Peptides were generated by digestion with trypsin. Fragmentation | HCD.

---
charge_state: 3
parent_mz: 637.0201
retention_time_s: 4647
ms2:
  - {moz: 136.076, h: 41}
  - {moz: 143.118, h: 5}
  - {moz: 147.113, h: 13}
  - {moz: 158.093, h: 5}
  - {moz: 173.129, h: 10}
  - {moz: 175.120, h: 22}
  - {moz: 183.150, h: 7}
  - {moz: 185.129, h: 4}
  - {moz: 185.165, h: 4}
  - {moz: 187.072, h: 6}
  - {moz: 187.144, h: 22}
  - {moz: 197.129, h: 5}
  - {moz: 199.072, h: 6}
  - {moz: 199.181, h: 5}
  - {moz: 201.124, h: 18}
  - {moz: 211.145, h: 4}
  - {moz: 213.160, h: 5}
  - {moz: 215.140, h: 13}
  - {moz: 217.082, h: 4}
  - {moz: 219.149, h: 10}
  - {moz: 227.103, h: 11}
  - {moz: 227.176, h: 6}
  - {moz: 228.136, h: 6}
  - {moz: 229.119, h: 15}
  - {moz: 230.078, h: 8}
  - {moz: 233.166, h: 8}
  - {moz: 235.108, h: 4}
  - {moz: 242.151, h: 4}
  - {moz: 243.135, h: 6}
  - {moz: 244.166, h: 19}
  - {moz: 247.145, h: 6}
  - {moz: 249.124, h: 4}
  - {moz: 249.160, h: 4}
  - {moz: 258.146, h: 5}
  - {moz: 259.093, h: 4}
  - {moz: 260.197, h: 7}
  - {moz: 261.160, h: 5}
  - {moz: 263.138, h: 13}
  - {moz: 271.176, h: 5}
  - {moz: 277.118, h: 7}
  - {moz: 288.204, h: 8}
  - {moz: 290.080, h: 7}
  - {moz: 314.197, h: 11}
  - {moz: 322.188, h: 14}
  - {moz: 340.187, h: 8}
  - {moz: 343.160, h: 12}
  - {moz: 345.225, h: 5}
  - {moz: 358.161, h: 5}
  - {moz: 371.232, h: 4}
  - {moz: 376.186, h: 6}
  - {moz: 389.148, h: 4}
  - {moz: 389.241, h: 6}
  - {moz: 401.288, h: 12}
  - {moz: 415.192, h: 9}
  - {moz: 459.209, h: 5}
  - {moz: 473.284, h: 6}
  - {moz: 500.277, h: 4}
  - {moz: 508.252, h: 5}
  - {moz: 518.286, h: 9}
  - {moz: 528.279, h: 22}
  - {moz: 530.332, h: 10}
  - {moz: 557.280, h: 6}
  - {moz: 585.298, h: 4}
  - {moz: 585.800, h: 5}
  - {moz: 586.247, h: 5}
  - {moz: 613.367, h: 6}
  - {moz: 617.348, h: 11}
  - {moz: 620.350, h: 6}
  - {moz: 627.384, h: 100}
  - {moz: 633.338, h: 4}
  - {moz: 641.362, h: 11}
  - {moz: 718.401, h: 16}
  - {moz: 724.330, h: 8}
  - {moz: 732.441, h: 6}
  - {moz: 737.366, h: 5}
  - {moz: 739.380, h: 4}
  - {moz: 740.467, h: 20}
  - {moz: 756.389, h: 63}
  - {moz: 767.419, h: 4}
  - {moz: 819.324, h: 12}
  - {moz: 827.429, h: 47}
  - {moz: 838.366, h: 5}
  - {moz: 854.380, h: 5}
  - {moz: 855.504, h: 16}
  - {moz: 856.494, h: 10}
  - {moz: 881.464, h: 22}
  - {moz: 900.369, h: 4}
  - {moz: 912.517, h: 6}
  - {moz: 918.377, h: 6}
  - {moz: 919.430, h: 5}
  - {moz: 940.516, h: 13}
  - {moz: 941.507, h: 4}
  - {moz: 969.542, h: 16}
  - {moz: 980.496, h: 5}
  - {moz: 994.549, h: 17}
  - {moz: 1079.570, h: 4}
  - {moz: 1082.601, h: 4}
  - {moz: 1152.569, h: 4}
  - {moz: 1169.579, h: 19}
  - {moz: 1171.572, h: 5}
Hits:
#1 REEIIDALNDLPELIR: 99%
Modified residues: none; Calculated monoisotopic mass: 1908.0316 Da; Precursor error: +3.6 ppm; Intensity explained: 53%; Cleavages seen: 13 of 15; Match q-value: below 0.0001; Precursor neutral mass: 1908.038 Da; Order not fixed by the main ion series: R1-E3
What each peak is: 158.093 y1-NH3, 175.120 y1, 183.150 int. LP-CO, 185.129 int. AL, 187.072 int. DA, 199.181 int. II-CO, 201.124 int. ID-CO, 211.145 int. LP, 227.103 int. PE, 227.176 int. II, 228.136 int. LN, 229.119 int. ID, 230.078 int. ND, 243.135 int. EI, 259.093 int. EE, 271.176 y2-NH3, 288.204 y2, 314.197 y5^2, 340.187 int. LPE, 343.160 int. LND, 401.288 y3, 415.192 b3, 528.279 b4, 530.332 y4, 585.298 b10^2, 585.800 b10^2+i, 613.367 a5, 627.384 y5, 641.362 b5, 740.467 y6, 756.389 b6, 827.429 b7, 855.504 y7, 912.517 a8, 940.516 b8, 969.542 y8, 1152.569 b10-NH3, 1169.579 b10
Looks chimeric with: TLEGEC[Carbamidomethyl]EVLYTVEEIK (3+, m/z 637.98): 147.113 y1, 215.140 b2, 260.197 y2, 389.241 y3, 518.286 y4, 617.348 y5, 718.401 y6, 819.324 b7, 881.464 y7, 994.549 y8